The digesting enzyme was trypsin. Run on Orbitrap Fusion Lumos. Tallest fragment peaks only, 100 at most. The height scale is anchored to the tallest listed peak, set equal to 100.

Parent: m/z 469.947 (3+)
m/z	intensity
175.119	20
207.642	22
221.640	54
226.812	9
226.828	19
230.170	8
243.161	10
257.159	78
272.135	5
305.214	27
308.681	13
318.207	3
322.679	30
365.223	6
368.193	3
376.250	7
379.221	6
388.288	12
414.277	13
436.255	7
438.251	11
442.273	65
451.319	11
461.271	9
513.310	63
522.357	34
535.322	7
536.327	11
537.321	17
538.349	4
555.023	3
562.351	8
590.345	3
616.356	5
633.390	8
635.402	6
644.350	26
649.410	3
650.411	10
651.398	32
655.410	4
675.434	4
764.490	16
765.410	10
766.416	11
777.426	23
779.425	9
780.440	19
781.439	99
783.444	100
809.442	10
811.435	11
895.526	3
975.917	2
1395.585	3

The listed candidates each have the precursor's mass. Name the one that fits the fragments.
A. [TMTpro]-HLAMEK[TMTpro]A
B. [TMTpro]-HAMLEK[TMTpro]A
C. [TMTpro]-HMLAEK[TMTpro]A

[TMTpro]-HAMLEK[TMTpro]A (B). Match counts for b and y ions: 5 for A, 11 for B and 5 for C.

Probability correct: 0.99
Ion assignments: 221.640 b1(2+), 257.159 b2(2+), 305.214 tag ion, 322.679 b3(2+), 379.221 b4(2+), 414.277 a1, 442.273 b1, 513.310 b2, 522.357 y2, 562.351 internal EK[TMTpro], 616.356 a3, 633.390 y3-H2O, 644.350 b3, 651.398 y3, 675.434 internal LEK[TMTpro], 764.490 y4, 895.526 y5